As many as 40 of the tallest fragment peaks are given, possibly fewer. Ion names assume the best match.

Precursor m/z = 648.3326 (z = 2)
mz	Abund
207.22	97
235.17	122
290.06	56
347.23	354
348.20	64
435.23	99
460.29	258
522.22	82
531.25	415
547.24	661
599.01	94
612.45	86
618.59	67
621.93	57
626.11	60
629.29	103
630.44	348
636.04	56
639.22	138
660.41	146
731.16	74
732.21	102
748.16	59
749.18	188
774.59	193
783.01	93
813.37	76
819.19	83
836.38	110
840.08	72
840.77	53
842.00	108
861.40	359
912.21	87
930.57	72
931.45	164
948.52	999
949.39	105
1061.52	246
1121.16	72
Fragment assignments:
* 290.06 = y2 +DR
* 347.23 = y3 +G
* 460.29 = y4 +L
* 547.24 = y5 +S
* 660.41 = y6 +L
* 774.59 = y7 +N
* 861.40 = y8 +S
* 948.52 = y9 +S
* 1061.52 = y10 +I
* 531.25 = y10^2
* 235.17 = b2 +AY
* 348.20 = b3 +I
* 435.23 = b4 +S
* 522.22 = b5 +S
* 836.38 = b8 +NLS
* 930.57 = y9-H2O
* 207.22 = a2
* 931.45 = y9-NH3 or b9-H2O
* 639.22 = precursor-H2O^2
* 949.39 = y9 13C
ID: AYISSNLSLGDR
Confidence: 0.99
Other contenders: none
Modifications: none; Calculated mass: 1294.6517 Da; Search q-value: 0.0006; Source protein: Eukaryotic translation initiation factor 3 subunit F (Os05g0104800, A0A0P0WH82); Taxon: Oryza sativa; Precursor neutral mass: 1294.651 Da; Order not fixed by the main ion series: A1-Y2, D11-R12

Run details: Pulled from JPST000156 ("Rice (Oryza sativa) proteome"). Sampled organism(s): Oryza sativa. The sample: material: undifferentiated cultured cells; extract: tryptic digest; fraction: IEF fraction 4. Digestion was done with trypsin. Analysis was carried out on LTQ Orbitrap. Fragment masses are of low resolution, good to about 0.5 m/z.